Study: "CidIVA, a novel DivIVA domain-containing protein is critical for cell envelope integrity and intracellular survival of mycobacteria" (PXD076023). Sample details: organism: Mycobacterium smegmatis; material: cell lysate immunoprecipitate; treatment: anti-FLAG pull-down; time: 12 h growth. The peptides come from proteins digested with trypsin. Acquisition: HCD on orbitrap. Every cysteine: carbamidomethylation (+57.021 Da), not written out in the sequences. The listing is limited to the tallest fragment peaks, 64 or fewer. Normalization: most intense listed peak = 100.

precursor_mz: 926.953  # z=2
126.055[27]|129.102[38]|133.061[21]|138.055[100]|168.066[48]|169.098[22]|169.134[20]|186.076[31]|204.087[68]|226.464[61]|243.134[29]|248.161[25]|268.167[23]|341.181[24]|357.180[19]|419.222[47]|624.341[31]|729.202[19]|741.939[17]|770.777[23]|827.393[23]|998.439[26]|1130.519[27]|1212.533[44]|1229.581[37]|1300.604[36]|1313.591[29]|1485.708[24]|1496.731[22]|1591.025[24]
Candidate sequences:
  IENPVAVVNTTSHSEAAN (confidence 0.90)
Modifications: none | Monoisotopic mass: 1851.8963 Da | Measured neutral mass: 1851.891 Da | Cleavage: one end was not made by the enzyme | Residues the ladder does not order: I1-E2, P4-V5, V8-A17
Fragment assignments:
133.061	y1
243.134	b2
268.167	int(PVA)
357.180	b3
624.341	b6
1130.519	y11
1212.533	y12-NH3
1229.581	y12
1300.604	y13
1496.731	y15